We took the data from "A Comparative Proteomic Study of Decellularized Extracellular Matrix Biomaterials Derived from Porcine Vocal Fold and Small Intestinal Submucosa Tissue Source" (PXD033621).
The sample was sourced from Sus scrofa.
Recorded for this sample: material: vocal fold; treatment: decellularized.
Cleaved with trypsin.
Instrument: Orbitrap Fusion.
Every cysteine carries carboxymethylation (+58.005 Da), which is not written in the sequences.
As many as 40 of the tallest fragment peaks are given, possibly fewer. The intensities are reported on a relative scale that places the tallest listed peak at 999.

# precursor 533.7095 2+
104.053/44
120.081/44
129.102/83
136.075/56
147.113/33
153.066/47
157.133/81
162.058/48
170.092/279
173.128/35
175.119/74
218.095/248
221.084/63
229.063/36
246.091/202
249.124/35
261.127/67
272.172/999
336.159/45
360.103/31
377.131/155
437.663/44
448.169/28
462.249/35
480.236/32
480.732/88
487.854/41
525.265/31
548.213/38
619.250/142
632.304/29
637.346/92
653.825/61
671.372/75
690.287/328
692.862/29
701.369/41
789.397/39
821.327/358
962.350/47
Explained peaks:
272.172  y2
821.327  y7
690.287  y6
218.095  a2
246.091  b2
377.131  b3
619.250  y5
175.119  y1
104.053  immonium M
548.213  y4
229.063  b2-NH3
360.103  b3-NH3
448.169  b4
Putative peptide: NMMAACDPR
Confidence in the match: confident, 99%
PTMs: only the fixed ones; Precursor error: +0.3 ppm; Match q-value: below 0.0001; Neutral mass: 1065.404 Da; Stretches of unproven order: N1-M2, C6-D7